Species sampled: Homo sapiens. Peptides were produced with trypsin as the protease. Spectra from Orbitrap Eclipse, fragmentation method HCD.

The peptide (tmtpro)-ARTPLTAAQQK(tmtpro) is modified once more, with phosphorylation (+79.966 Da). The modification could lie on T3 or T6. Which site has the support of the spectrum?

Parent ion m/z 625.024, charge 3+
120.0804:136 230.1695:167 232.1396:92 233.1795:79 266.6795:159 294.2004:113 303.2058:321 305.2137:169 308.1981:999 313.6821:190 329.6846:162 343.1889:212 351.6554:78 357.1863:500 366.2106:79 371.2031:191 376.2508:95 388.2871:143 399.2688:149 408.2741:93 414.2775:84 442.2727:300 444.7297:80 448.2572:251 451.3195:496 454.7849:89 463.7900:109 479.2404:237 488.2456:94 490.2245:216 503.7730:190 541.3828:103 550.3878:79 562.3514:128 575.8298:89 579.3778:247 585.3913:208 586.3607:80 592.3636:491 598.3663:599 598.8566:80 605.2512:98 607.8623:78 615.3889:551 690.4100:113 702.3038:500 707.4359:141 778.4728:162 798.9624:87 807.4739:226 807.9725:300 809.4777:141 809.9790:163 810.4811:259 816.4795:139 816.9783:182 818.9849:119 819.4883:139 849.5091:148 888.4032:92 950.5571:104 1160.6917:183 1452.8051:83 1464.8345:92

Assigned site T3: (tmtpro)-ART(ph)PLTAAQQK(tmtpro). b3^2 at 357.1863, y6 at 950.5571 and y8 at 1160.6917 can be matched with the modification on T3, but not with it on T6.

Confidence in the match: confident, 99%
Peak annotations:
m/z 451.3195: y1
m/z 579.3778: y2
m/z 707.4359: y3
m/z 778.4728: y4
m/z 849.5091: y5
m/z 950.5571: y6
m/z 1160.6917: y8
m/z 376.2508: b1
m/z 266.6795: b2^2
m/z 357.1863: b3^2
m/z 562.3514: y2-NH3
m/z 690.4100: y3-NH3
m/z 615.3889: b3-H3PO4
m/z 308.1981: b3-H3PO4^2
m/z 463.7900: b6-H3PO4^2
m/z 503.7730: b6-H2O^2
m/z 598.8566: b9-H3PO4^2
m/z 592.3636: precursor-H3PO4^3
m/z 305.2137: whole tag